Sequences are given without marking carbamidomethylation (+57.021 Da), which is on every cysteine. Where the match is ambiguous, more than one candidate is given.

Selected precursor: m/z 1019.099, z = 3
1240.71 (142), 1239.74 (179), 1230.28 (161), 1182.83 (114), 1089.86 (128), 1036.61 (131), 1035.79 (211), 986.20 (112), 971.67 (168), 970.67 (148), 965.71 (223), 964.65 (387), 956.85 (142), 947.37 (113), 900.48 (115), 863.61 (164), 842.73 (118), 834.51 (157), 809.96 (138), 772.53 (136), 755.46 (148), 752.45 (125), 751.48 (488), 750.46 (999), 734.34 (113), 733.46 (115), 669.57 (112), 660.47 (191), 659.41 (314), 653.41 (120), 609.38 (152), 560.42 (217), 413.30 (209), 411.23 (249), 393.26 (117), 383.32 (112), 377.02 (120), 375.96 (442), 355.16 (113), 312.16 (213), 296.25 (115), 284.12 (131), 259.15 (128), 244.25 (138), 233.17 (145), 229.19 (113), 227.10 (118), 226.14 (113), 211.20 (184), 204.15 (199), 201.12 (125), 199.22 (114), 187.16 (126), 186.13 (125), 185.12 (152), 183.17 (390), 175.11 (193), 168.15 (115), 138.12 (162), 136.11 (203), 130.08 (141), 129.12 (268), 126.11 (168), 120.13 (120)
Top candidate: LDPYDS[Phospho]S[Phospho]EDDKEYVGFATLPNQVHR, 0.80; alternatively LDPY[Phospho]DS[Phospho]SEDDKEYVGFATLPNQVHR, 0.05; alternatively other, 0.15
The doubt is over which residue is modified.
Protein: Septin-4 (SEPTIN4, O43236)
Protein positions: 112-136
Neutral mass: 3054.275 Da
What each peak is (first sequence): y6 at 750.46; y6^2+ at 375.96; y8 at 964.65; y3 at 411.23; y8 M+1 at 965.71; y2 at 312.16; y9 at 1035.79; immonium Y at 136.11; y1 at 175.11; b2-18 at 211.20; y11 at 1239.74; y7 at 863.61; y11 M+1 at 1240.71; y9 M+1 at 1036.61; a2 at 201.12; immonium F at 120.13; y5 at 653.41; y3-18 at 393.26; y6-17 at 733.46; y10 at 1182.83; b2 at 229.19

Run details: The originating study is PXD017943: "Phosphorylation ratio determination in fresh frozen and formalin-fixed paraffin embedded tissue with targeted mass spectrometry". The biological source of the sample is Homo sapiens. Conditions of this sample: material: fresh frozen brain tissue; clinical group: normal brain. The measurements were made on Orbitrap Fusion Lumos. Low-resolution MS/MS; allow 0.5 m/z on fragment masses.